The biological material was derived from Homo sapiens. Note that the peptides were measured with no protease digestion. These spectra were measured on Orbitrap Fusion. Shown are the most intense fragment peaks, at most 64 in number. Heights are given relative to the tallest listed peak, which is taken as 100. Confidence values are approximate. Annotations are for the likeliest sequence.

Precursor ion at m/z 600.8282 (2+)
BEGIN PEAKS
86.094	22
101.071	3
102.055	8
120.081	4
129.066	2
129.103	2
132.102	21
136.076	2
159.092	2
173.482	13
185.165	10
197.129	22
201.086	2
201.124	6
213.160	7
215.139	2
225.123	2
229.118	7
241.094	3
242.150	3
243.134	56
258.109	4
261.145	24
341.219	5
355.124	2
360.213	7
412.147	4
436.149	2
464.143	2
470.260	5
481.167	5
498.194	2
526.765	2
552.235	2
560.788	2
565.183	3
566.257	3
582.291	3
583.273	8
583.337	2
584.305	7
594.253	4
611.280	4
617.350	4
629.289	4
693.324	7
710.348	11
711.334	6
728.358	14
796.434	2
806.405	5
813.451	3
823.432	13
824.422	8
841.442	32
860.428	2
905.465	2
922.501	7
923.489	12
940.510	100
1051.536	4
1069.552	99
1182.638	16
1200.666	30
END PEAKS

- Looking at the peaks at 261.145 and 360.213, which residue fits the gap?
  It works out to 99.068, which fits valine (V) (residue mass 99.068).

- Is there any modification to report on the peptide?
  No, nothing to report.

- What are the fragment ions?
  y1 at 132.102, y2 at 261.145, y3 at 360.213, y6 at 617.350, y8 at 860.428, b2 at 213.160, b3 at 341.219, b4 at 470.260, b5 at 584.305, b7 at 728.358, b8 at 841.442, b9 at 940.510, b10 at 1069.552, y2-H2O at 243.134, b7-H2O at 710.348, b7-NH3 at 711.334, b8-H2O at 823.432, b8-NH3 at 824.422, b9-H2O at 922.501, b9-NH3 at 923.489, b10-H2O at 1051.536, a2 at 185.165, a8 at 813.451, internal-SL at 201.124, internal-VE at 229.118, internal-IQ at 242.150, internal-QE at 258.109, immonium L/I at 86.094, immonium Q at 101.071, immonium E at 102.055

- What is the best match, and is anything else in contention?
  VIQENGSLVEI (99%)